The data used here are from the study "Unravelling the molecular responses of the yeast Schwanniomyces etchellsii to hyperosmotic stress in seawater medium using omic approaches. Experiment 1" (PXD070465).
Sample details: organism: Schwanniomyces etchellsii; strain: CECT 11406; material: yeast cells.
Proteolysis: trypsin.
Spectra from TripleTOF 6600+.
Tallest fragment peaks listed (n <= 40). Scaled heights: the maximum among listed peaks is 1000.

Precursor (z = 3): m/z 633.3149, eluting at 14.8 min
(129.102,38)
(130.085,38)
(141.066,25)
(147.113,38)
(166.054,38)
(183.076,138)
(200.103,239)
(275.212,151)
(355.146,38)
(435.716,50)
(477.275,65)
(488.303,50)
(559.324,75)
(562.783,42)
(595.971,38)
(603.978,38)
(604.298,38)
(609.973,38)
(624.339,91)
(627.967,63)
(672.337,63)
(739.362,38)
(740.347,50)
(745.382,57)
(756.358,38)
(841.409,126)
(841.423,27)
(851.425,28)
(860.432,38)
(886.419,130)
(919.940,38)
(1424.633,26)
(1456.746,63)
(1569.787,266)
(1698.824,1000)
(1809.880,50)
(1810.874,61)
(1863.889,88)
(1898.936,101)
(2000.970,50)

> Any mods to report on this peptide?
None.

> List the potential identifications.
AQENLAEQKFDFSDKK, 99%

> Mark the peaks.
{"y1-H2O": 129.102, "y1-NH3": 130.085, "y1": 147.113, "b2-NH3": 183.076, "b2": 200.103, "y2": 275.212, "y4": 477.275, "y9-H2O++": 562.783, "y5": 624.339, "y6": 739.362, "b7": 756.358, "y14-NH3++": 841.409, "y7": 886.419, "y13": 1569.787, "y14": 1698.824, "y15-NH3": 1809.880, "y15-NH3 isotope": 1810.874}

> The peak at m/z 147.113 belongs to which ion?
m/z 147.113: y1, the last residue (K), charge 1+.

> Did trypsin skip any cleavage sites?
2 (after K9 and K15).